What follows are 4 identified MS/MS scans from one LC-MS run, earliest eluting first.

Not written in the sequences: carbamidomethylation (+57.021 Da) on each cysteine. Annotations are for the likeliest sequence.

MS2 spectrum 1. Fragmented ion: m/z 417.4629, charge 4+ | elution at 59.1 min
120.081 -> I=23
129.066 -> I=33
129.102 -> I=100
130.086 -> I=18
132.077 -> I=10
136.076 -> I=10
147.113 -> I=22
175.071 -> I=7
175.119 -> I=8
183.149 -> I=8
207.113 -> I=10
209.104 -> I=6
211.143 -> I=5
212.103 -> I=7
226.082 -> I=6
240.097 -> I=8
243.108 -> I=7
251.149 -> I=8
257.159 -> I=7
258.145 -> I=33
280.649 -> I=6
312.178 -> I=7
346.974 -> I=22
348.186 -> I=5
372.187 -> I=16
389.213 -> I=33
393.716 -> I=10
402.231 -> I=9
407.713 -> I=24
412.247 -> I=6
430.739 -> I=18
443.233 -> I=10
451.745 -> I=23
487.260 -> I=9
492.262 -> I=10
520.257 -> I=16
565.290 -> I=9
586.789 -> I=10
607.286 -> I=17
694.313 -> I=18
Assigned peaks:
147.113 y1 +K
389.213 y3 +NQ
520.257 y4 +M
607.286 y5 +S
694.313 y6 +S
451.745 b8(2+)
487.260 b9(2+) +A
129.102 y1-H2O
130.086 y1-NH3
257.159 y2-H2O
258.145 y2-NH3
372.187 y3-NH3
211.143 b2-NH3
407.713 b7-NH3(2+)
443.233 b8-NH3(2+)
565.290 b11-H2O(2+)
175.071 internal SS
209.104 internal HA
243.108 internal NQ
251.149 internal HI
Candidates, best first:
#1 KVDTHIHAASSMNQK: 0.90
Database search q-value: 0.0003

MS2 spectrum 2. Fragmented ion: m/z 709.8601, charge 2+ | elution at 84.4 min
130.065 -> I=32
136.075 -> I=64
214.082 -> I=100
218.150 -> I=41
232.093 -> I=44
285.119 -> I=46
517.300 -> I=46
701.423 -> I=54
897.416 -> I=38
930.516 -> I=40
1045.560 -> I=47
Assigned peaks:
218.150 y2 +AK
517.300 y5 +ADI
701.423 y7 +AI
930.516 y9 +TQ
1045.560 y10 +D
232.093 b3 +SGS
214.082 b3-H2O
285.119 b4-H2O
Candidates, best first:
#1 SGSAADTQAIADIAK: 0.90
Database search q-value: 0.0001

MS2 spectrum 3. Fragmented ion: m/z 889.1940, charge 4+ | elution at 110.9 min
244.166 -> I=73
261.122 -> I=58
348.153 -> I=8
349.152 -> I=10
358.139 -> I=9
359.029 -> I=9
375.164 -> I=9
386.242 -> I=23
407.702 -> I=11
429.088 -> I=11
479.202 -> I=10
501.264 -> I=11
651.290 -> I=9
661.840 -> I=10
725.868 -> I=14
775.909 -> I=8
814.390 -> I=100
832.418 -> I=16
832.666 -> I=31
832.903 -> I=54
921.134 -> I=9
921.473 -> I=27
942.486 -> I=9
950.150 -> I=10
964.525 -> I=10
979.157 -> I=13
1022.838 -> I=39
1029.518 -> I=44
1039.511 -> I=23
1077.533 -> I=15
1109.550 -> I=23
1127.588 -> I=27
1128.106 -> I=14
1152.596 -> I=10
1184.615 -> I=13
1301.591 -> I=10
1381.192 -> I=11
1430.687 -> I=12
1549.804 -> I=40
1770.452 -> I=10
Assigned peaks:
244.166 y2 +PK
386.242 y4 +AA
501.264 y5 +D
814.390 y8 +PTD
407.702 y8(2+)
942.486 y9 +K
1029.518 y10 +S
1127.588 y21(2+)
1381.192 y25(2+)
921.134 y25(3+)
950.150 y26(3+) +S
979.157 y27(3+) +S
1022.838 y28(3+) +M
1109.550 y30(3+) +PY
261.122 internal PY
375.164 internal NPY
921.473 y25(3+) iso1
Candidates, best first:
#1 INPYMSSPCHIEVILAEKEDVVSKPTDDAAPK: 0.90
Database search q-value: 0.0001

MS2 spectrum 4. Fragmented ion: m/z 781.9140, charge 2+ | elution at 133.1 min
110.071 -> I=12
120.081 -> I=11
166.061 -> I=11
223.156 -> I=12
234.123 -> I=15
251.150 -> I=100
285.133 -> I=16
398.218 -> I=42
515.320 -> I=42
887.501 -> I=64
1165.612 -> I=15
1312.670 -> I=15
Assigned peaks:
515.320 y5
887.501 y9
1165.612 y11 +FM
1312.670 y12 +F
251.150 b2 +LH
398.218 b3 +F
223.156 a2
285.133 internal HF
110.071 immonium H
120.081 immonium F
Candidates, best first:
#1 LHFFMPGFAPLSAK: 0.90
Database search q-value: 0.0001

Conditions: Species sampled: Caenorhabditis elegans. The sample: material: whole animals, neuronal proteins labelled by TurboID; genotype: pkc-1(nj3) loss of function; pan-neuronal TurboID; time: young adult; extract: streptavidin-enriched proteins, total peptides. The sample was digested using trypsin. Instrument: Q Exactive HF, HCD.